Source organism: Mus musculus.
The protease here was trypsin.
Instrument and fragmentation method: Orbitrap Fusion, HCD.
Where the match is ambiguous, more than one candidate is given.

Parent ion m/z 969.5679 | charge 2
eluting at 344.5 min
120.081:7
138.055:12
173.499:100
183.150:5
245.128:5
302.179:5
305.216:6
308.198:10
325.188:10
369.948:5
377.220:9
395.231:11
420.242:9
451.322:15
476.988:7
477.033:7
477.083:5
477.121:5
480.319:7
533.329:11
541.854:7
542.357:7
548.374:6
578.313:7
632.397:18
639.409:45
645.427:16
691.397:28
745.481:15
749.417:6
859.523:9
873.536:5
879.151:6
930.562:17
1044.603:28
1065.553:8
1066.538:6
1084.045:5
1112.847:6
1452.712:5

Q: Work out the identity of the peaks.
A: 305.216 = intact tag, 308.198 = int. PPL, 395.231 = int. SPPL, 420.242 = b1, 533.329 = b2, 542.357 = y5, 632.397 = b3, 639.409 = y6, 745.481 = b4, 859.523 = b5, 930.562 = b6, 1044.603 = b7

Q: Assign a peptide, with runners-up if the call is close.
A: [+304.2071]-DIVINANPASPPLSLL (prob. 0.99)

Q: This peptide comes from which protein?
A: Aminoacyl tRNA synthase complex-interacting multifunctional protein 2 (Aimp2, Q8R010), residues 121 to 136.

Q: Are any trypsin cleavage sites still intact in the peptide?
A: It has none.

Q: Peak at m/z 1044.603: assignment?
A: The peak at m/z 1044.603 belongs to b7, i.e. the first 7 residues (DIVINAN), charge 1+.

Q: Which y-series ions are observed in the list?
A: y5 and y6.